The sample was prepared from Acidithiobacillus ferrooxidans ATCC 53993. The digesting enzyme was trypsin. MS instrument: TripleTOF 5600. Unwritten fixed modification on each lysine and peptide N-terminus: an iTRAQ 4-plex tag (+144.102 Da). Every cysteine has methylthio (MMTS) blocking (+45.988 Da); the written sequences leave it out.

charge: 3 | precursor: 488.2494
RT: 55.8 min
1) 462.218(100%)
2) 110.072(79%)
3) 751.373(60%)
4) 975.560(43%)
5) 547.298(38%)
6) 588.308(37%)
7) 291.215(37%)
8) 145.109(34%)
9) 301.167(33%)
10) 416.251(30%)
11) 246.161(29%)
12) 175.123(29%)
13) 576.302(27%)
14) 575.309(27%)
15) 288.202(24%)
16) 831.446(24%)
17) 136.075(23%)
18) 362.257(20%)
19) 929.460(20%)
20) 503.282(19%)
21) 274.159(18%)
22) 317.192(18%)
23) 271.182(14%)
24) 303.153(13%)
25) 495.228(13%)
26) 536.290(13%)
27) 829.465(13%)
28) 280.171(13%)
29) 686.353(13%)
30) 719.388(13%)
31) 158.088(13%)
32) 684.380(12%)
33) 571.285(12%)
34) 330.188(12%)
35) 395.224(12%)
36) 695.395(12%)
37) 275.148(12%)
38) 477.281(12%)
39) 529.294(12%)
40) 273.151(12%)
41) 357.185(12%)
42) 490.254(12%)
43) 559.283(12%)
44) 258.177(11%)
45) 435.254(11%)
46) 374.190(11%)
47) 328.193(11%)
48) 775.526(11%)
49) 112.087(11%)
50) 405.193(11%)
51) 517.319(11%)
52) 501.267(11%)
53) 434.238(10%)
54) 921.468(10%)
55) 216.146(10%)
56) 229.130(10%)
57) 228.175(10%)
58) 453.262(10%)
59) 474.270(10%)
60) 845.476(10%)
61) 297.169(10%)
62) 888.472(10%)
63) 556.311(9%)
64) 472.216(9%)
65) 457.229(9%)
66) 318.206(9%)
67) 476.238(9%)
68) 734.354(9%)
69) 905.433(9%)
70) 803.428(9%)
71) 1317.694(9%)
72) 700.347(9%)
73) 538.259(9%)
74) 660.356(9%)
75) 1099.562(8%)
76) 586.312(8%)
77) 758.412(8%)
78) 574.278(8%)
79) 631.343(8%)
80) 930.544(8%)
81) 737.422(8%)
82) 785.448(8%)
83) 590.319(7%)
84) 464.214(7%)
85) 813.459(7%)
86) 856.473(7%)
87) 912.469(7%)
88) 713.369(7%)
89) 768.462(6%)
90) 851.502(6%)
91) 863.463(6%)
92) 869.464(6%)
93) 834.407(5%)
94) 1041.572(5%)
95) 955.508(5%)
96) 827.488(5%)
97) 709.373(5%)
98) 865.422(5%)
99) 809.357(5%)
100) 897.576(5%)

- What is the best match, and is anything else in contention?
  EMGIHYNGEIR, 99%

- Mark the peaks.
  y2 +IR (288.202), y4 +GE (474.270), y5 +N (588.308), y6 +Y (751.373), y8^2+ +IH (501.267), b2 +EM (405.193), b3 +G (462.218), b4 +I (575.309), b7^2+ +HYN (495.228), y2-NH3 (271.182), y5-NH3 (571.285), y6-NH3 (734.354), a1 (246.161), imm(H) (110.072), imm(R-NH3) (112.087), imm(Y) (136.075), cleaved tag (145.109)